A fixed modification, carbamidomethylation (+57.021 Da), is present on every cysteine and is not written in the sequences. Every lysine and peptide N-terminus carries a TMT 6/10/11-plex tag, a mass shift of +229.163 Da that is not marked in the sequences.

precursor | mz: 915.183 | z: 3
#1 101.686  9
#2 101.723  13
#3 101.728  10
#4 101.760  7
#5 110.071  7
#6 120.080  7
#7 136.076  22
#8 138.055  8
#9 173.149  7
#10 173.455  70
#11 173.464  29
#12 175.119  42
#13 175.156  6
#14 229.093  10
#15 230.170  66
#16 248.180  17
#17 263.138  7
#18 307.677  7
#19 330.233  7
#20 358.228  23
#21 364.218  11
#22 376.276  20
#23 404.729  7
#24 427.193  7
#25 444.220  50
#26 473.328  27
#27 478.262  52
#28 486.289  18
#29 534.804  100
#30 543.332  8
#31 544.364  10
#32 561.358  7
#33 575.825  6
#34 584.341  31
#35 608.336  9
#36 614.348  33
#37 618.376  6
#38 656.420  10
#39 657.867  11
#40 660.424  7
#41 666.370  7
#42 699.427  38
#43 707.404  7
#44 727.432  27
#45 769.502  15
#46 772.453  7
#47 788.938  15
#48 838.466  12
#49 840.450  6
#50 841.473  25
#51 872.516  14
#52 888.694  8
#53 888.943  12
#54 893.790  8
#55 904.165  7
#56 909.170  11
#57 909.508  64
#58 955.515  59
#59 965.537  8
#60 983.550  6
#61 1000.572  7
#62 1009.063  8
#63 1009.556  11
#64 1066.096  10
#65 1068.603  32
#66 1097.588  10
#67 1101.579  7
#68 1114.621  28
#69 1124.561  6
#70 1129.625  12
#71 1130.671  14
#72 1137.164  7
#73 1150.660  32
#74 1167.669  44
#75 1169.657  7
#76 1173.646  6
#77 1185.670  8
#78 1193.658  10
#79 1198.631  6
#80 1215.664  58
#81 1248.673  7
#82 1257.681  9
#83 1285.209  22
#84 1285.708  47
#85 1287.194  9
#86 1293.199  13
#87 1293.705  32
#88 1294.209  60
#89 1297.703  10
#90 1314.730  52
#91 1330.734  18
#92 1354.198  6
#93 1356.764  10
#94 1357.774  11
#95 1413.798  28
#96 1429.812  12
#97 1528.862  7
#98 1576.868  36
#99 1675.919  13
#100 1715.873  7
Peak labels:
- y1, 175.119
- y4, 444.220
- y6, 872.516
- y7, 1000.572
- y8, 1114.621
- y9, 1215.664
- y9++, 608.336
- y10, 1314.730
- y10++, 657.867
- y11, 1413.798
- y11++, 707.404
- y12, 1576.868
- y12++, 788.938
- y13, 1675.919
- y13++, 838.466
- y16++, 1009.063
- y18++, 1129.625
- y19++, 1193.658
- b1, 358.228
- b2, 486.289
- b3, 614.348
- b4, 727.432
- b5, 841.473
- b6, 955.515
- b7, 1068.603
- b8, 1167.669
- b9, 1330.734
- b10, 1429.812
- b11, 1528.862
- b16++, 1150.660
- b19++, 1285.209
- y4-NH3, 427.193
- y7-NH3, 983.550
- y8-NH3, 1097.588
- y9-NH3, 1198.631
- y10-NH3, 1297.703
- a1, 330.233
- p-H2O+++, 909.170
- p-NH3+++, 909.508
- int NN, 229.093
- int VY, 263.138
- immonium Y, 136.076
- tag ion, 230.170
- b19++ iso1, 1285.708
Best match: QQQLNNLVYVVTNQAKPGDR
ID confidence: very high
Mods: only the fixed ones
Molecular formula: C114[13C]8H201N33[15N]2O36
Theoretical neutral mass: 2742.5183 Da
Explained intensity: 55%
Bond coverage: 16 of 19
Neutral mass: 2742.527 Da
Order not shown by the fragments: A15-K16, P17-D19

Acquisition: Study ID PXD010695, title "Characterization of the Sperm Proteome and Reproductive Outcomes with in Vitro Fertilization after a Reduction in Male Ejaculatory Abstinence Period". Sample species: Homo sapiens. Recorded for this sample: material: sperm from semen; clinical group: normal. The proteins were cleaved with trypsin. Instrument used: Orbitrap Fusion. Fragmentation used: HCD.